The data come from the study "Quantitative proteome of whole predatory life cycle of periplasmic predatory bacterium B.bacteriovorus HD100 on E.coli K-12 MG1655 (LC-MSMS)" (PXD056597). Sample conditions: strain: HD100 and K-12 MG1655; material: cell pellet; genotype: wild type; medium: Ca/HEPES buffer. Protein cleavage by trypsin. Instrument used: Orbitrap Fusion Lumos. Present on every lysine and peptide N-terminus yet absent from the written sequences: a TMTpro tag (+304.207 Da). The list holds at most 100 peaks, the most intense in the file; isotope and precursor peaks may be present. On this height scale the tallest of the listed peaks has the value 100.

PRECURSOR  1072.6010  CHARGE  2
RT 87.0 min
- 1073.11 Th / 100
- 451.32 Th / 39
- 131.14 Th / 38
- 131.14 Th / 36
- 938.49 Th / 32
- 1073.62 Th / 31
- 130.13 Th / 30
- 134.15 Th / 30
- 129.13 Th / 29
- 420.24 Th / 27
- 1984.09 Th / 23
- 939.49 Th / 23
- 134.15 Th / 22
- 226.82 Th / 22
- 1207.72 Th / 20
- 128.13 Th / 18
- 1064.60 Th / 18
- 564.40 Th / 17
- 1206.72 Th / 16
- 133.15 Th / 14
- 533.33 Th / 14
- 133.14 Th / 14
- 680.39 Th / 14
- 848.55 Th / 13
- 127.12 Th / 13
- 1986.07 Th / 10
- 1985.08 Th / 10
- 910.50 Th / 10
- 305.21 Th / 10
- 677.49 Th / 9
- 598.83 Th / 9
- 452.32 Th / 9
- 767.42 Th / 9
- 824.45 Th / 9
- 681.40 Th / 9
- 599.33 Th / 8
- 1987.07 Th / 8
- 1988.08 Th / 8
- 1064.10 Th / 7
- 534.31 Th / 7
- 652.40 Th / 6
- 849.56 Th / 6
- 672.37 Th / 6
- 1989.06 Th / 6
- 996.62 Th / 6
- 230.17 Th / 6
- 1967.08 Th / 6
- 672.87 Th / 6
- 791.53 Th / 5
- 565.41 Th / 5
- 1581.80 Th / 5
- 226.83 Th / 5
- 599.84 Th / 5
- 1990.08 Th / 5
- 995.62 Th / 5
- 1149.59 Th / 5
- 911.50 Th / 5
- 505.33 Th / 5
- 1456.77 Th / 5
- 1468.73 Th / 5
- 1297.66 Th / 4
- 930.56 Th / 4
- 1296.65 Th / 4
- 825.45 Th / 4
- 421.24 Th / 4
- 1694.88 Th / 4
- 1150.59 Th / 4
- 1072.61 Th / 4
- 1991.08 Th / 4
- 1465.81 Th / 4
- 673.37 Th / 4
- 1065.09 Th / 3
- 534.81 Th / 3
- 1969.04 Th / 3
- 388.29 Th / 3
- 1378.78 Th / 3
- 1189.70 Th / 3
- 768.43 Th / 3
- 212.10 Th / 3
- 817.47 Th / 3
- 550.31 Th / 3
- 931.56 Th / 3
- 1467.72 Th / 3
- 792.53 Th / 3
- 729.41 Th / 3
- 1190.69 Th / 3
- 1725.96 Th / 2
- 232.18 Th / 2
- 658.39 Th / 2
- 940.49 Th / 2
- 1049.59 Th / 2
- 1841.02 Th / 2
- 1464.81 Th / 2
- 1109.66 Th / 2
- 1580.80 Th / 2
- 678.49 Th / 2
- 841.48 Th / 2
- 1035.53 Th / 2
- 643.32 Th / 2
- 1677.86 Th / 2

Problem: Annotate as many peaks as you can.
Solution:
mz,ion
451.32,y1 +K
564.40,y2 +L
677.49,y3 +L
791.53,y4 +N
848.55,y5 +G
995.62,y6 +F
1109.66,y7 +N
1206.72,y8 +P
1464.81,y11 +SGN
420.24,b1 +D
533.33,b2 +L
680.39,b3 +F
767.42,b4 +S
824.45,b5 +G
938.49,b6 +N
1149.59,b8 +PN
1296.65,b9 +F
1467.72,b11 +GN
1580.80,b12 +L
1189.70,y8-NH3
505.33,a2
652.40,a3
910.50,a6
1072.61,precursor++
212.10,int NP
643.32,int PNFGNL
305.21,intact tag
127.12,reporter ion
128.13,reporter ion
129.13,reporter ion
130.13,reporter ion
131.14,reporter ion
131.14,reporter ion
133.14,reporter ion
133.15,reporter ion
134.15,reporter ion
134.15,reporter ion
421.24,b1 M+1
452.32,y1 M+1
565.41,y2 M+1
678.49,y3 M+1
681.40,b3 M+1
768.43,b4 M+1
792.53,y4 M+1
825.45,b5 M+1
849.56,y5 M+1
911.50,a6 M+1
939.49,b6 M+1
940.49,b6 M+2
996.62,y6 M+1
1150.59,b8 M+1
1207.72,y8 M+1
1297.66,b9 M+1
1465.81,y11 M+1
1468.73,b11 M+1

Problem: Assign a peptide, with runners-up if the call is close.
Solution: DLFSGNPNFGNLLK
Confidence: 99%

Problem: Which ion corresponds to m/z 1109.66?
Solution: The ion y7 gives the peak at m/z 1109.66; it corresponds to the last 7 residues (NFGNLLK), charge 1+.